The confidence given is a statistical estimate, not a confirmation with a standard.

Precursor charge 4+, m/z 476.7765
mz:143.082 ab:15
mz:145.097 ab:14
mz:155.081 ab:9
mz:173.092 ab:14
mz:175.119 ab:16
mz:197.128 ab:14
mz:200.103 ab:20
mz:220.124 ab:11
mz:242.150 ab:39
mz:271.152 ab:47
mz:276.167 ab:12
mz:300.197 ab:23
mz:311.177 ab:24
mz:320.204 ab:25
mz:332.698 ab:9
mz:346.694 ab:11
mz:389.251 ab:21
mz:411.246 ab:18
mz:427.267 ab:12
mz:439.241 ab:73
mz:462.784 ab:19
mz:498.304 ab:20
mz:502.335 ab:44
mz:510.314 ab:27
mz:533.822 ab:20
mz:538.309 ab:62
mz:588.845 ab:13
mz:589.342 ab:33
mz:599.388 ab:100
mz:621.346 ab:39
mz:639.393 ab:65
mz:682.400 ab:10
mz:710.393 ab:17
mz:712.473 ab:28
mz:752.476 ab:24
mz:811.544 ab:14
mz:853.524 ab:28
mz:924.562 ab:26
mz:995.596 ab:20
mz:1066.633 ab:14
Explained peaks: 175.119: y1 +R; 276.167: y2 +T; 389.251: y3 +L; 502.335: y4 +L; 639.393: y5 +H; 320.204: y5²⁺; 752.476: y6 +L; 853.524: y7 +T; 427.267: y7²⁺; 924.562: y8 +A; 462.784: y8²⁺; 995.596: y9 +A; 498.304: y9²⁺; 1066.633: y10 +A; 533.822: y10²⁺; 271.152: b2 +RN; 439.241: b4 +PA; 220.124: b4²⁺; 538.309: b5 +V; 710.393: b7 +TA; 588.845: y11-H2O²⁺; 589.342: y11-NH3²⁺; 621.346: b6-H2O; 311.177: b6-H2O²⁺; 346.694: b7-H2O²⁺; 411.246: a4; 510.314: a5; 682.400: a7; 145.097: int TA-CO; 155.081: int TA-H2O; 173.092: int TA; 200.103: int AQ
Rank 1: RNPAVTAQAAATLHLLTR
Certainty: almost certain
Modifications: none | Chemical formula: C82H142N28O24 | Theoretical neutral mass: 1903.0752 Da | Precursor neutral mass: 1903.077 Da | Order taken from the database: R1-N2, P3-A4, T6-A7
Further peaks fit a co-eluting peptide: AAVLPTLIR/2 at m/z 477.31, with 143.082: b2; 242.150: b3; 599.388: y5; 712.473: y6; 811.544: y7

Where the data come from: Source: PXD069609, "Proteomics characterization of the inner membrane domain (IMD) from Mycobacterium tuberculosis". Sample species: Mycobacterium tuberculosis TBR27. Recorded for this sample: material: inner membrane domain fraction; medium: Middlebrook 7H9 with OADC. Proteolytic enzyme: trypsin. Acquisition was done on Q Exactive.